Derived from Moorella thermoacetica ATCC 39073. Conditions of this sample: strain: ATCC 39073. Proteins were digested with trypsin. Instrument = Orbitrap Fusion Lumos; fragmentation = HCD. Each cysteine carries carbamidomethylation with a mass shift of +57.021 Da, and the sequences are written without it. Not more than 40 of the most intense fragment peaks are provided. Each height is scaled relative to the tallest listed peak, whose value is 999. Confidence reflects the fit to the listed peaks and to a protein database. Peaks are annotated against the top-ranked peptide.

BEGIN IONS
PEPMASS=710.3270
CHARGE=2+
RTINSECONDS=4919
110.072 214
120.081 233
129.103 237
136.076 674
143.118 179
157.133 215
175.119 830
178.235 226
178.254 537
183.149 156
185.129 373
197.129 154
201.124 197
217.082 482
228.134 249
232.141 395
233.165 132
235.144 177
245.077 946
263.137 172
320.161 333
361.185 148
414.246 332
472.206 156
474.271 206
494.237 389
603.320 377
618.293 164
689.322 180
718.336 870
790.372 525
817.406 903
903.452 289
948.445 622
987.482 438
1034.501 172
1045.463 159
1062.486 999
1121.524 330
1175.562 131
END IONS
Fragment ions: 175.119 [y1 +R]; 361.185 [y3 +AD]; 474.271 [y4 +L]; 603.320 [y5 +E]; 718.336 [y6 +D]; 817.406 [y7 +V]; 948.445 [y8 +M]; 1062.486 [y9 +N]; 1175.562 [y10 +I]; 245.077 [b2 +DE]; 472.206 [b4 +IN]; 1045.463 [y9-NH3]; 217.082 [a2]; 228.134 [int(IN)]
Potential peptides: {"DEINMVDELADR": "firm, 99%"}
Formula: C57H94N16O24S; Theoretical neutral mass: 1418.6348 Da; Explained intensity: 49%; Bond coverage: 9 of 11; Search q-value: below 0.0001; Precursor neutral mass: 1418.639 Da
Probably mixed in: IALSMITAAEADGR/2 at m/z 709.87, with 185.129 [b2]; 232.141 [y2]; 689.322 [y7]; 790.372 [y8]; 903.452 [y9]; 1034.501 [y10]; 1121.524 [y11]